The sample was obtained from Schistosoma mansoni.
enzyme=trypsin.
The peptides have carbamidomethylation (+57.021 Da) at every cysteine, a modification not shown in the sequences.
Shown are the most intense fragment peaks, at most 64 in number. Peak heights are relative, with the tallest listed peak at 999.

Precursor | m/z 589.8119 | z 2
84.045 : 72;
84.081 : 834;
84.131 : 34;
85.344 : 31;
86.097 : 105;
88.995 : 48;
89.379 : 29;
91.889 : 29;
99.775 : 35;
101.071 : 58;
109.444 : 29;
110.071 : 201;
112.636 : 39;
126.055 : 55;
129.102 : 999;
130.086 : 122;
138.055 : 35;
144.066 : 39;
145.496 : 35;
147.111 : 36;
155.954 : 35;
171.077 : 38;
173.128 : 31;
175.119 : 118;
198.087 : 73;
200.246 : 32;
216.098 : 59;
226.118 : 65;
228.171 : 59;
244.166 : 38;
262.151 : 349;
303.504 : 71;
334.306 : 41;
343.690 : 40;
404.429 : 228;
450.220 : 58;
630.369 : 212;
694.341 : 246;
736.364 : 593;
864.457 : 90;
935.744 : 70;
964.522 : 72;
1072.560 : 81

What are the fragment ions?
175.12 -> y(1) | 262.15 -> y(2) | 736.36 -> y(6) | 864.46 -> y(7) | 216.10 -> b(2) | 198.09 -> b(2)-18 | 84.08 -> immonium K-17

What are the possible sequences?
NTVKPVYDSR (confidence 0.98)

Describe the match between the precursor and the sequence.
A theoretical m/z of 589.8118 puts the error at +0.1 ppm.

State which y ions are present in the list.
y1, y2, y6 and y7.